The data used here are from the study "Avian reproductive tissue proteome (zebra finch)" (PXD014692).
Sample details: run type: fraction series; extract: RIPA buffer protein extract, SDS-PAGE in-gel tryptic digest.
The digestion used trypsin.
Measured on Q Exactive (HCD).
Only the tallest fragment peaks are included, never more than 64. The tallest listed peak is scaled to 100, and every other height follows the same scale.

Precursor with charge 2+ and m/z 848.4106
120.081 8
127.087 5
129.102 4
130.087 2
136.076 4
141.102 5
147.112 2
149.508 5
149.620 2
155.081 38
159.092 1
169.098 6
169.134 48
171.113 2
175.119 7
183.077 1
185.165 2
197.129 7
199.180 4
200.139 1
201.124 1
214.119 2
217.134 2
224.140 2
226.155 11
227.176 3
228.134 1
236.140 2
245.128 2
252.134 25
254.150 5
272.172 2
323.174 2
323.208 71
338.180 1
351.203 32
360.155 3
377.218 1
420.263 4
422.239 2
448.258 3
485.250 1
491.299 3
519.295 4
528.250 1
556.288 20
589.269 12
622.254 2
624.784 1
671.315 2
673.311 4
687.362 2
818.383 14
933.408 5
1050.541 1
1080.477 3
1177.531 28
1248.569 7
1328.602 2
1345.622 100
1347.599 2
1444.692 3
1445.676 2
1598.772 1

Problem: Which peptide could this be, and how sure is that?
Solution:
1) PGPVPAPFDFDAFYR [99%]

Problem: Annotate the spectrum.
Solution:
  120.081 F immonium
  127.087 a2
  136.076 Y immonium
  141.102 internal-PA-CO
  155.081 b2
  169.098 internal-PA
  169.134 internal-PV-CO
  175.119 y1
  197.129 internal-PV
  217.134 internal-PF-CO
  224.140 a3
  245.128 internal-PF
  252.134 b3
  254.150 internal-GPV
  323.208 a4
  338.180 y2
  351.203 b4
  360.155 internal-PFD
  420.263 a5
  448.258 b5
  485.250 y3
  491.299 a6
  519.295 b6
  556.288 y4
  589.269 y9++
  622.254 internal-PFDFD
  624.784 y10++
  671.315 y5
  673.311 y11++
  818.383 y6
  933.408 y7
  1080.477 y8
  1177.531 y9
  1248.569 y10
  1328.602 y11-NH3
  1345.622 y11
  1444.692 y12
  1598.772 y14